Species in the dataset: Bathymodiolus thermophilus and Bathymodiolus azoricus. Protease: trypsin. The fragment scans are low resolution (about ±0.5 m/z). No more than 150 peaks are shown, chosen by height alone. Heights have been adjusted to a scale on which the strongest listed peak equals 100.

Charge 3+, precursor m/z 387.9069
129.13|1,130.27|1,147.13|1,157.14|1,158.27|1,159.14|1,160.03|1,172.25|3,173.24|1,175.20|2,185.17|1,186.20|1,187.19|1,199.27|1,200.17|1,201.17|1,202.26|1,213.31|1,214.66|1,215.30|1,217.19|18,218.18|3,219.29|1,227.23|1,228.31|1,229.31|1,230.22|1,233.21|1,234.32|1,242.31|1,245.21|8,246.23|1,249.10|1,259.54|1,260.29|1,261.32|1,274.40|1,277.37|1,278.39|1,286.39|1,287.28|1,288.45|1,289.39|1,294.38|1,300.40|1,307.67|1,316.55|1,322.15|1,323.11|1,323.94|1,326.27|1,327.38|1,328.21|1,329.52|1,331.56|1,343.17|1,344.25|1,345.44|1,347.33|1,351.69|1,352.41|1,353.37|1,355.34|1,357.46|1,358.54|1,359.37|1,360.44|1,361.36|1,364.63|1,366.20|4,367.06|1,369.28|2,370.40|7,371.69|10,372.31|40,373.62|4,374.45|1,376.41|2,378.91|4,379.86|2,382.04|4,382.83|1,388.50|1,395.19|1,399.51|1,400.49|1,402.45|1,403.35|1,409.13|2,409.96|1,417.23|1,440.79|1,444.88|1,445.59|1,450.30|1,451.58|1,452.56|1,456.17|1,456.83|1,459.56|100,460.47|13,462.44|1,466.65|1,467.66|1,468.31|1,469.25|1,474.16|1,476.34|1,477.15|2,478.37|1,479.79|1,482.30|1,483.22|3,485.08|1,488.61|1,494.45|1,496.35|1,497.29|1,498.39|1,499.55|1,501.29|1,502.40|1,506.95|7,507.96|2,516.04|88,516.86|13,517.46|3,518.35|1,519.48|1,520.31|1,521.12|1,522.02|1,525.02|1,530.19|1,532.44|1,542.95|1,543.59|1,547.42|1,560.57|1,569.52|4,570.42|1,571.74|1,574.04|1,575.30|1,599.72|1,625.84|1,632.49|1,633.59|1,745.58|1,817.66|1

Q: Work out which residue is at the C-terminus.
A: Lysine, K.

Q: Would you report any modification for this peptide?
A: None.

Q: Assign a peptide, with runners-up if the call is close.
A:
1. MITAIIKPFK	0.99

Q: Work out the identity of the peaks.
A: 373.62 [y6++]; 409.13 [y7++ +A]; 459.56 [y8++ +T]; 516.04 [y9++ +I]; 245.21 [b2+ +MI]; 506.95 [y9-H2O++]; 217.19 [a2+]; 382.04 [p-H2O+++]

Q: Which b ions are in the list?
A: b2.

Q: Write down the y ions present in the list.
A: y6, y7, y8 and y9.

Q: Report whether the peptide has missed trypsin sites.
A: Zero missed sites.